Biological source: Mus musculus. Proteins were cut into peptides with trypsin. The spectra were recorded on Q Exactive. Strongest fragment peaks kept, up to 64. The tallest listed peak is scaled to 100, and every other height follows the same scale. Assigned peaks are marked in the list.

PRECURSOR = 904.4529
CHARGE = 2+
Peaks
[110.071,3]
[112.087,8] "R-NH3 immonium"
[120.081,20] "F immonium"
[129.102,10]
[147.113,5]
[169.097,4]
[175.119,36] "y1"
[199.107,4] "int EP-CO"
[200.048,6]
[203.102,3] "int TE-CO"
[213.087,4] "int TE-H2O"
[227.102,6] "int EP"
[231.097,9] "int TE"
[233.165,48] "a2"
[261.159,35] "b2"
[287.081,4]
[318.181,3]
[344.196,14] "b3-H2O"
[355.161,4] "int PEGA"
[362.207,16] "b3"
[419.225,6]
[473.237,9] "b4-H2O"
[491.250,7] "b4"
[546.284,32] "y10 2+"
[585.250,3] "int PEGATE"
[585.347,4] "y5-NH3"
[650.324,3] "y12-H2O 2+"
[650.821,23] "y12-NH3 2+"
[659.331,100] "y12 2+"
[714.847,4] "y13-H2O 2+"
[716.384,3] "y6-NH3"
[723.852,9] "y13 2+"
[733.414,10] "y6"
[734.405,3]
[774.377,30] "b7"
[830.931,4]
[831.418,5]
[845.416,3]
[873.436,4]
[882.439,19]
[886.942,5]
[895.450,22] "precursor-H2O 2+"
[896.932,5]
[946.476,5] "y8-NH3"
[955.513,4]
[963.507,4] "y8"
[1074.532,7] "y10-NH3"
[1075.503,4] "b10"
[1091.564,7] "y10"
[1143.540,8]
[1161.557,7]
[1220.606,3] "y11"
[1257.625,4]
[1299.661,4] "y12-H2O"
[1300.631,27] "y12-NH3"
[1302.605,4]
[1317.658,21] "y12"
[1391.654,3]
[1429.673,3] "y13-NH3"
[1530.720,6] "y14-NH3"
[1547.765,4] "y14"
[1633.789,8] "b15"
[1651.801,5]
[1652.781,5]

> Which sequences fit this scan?
  FITEPEGATEMGTLRR, probability 99%

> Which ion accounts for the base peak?
The peak at m/z 659.331 belongs to y12 2+, i.e. the last 12 residues (PEGATEMGTLRR), charge 2+.

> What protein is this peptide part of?
Cingulin (Cgn, P59242), residues 16 to 31.

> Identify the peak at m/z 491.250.
For m/z 491.250, the assignment is b4: the first 4 residues (FITE), charge 1+.